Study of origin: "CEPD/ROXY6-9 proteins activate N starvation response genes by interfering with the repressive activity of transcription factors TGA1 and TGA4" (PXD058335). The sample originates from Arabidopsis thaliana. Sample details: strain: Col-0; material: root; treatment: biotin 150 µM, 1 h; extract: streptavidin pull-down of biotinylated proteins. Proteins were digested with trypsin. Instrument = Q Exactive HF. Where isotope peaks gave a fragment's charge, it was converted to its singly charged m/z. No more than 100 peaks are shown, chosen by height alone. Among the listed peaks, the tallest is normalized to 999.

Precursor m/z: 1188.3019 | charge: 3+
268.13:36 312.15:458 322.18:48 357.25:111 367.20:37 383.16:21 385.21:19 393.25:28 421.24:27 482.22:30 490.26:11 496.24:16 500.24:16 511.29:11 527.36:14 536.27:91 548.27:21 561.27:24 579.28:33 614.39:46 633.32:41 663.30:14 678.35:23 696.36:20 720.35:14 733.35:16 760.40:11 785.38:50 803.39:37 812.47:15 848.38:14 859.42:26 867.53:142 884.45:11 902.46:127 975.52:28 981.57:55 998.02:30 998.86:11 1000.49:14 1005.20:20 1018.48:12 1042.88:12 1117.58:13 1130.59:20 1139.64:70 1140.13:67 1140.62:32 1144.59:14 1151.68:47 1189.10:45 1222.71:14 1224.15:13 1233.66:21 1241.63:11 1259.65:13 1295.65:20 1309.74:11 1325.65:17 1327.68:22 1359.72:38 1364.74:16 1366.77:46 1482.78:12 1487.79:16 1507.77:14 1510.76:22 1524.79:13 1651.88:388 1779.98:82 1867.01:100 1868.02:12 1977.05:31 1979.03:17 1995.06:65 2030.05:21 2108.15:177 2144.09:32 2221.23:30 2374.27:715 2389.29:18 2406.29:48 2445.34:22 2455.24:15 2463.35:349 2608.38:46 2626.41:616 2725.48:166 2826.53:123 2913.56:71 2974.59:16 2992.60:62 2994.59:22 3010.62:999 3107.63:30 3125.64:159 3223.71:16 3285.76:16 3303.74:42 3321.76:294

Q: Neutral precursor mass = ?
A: First m/z − 1.00728, then × 3: 3561.884 Da.

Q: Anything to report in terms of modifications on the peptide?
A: No, there is none to report.

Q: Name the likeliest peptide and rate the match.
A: QLPVDPSTVYGQGILQSKPGMGSAGLNPGVSGLPLK
Probability: 99%

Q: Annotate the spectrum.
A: {"312.15": "int PVD", "322.18": "b3-NH3", "357.25": "y3", "385.21": "int PSTV", "421.24": "b4-NH3", "496.24": "int PVDPS", "511.29": "int PGVSGL", "527.36": "y5", "536.27": "b5-NH3", "548.27": "int PSTVY", "614.39": "y6", "633.32": "b6-NH3", "720.35": "b7-NH3", "867.53": "y9", "981.57": "y10", "998.02": "y21(2+)", "1139.64": "y24(2+)", "1140.13": "y24(2+) 13C", "1140.62": "y24(2+) 13C2", "1151.68": "y12", "1222.71": "y13", "1309.74": "y14", "1325.65": "b13-NH3", "1366.77": "y15", "1651.88": "y18", "1779.98": "y19", "1867.01": "y20", "1868.02": "y20 13C", "1977.05": "y21-H2O", "1995.06": "y21", "2108.15": "y22", "2221.23": "y23", "2389.29": "y25-NH3", "2406.29": "y25", "2445.34": "y26-H2O", "2463.35": "y26", "2608.38": "y27-H2O", "2626.41": "y27", "2725.48": "y28", "2826.53": "y29", "2913.56": "y30", "2992.60": "y31-H2O", "3010.62": "y31", "3107.63": "y32-H2O", "3125.64": "y32", "3303.74": "b34", "3321.76": "y34"}

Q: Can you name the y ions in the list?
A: y3, y5, y6, y9, y10, y12, y13, y14, y15, y18, y19, y20, y21, y22, y23, y24, y25, y26, y27, y28, y29, y30, y31, y32 and y34.

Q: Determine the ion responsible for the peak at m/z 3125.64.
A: m/z 3125.64, ion y32, the last 32 residues (DPSTVYGQGILQSKPGMGSAGLNPGVSGLPLK), charge 1+.

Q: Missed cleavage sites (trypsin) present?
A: Count: 0.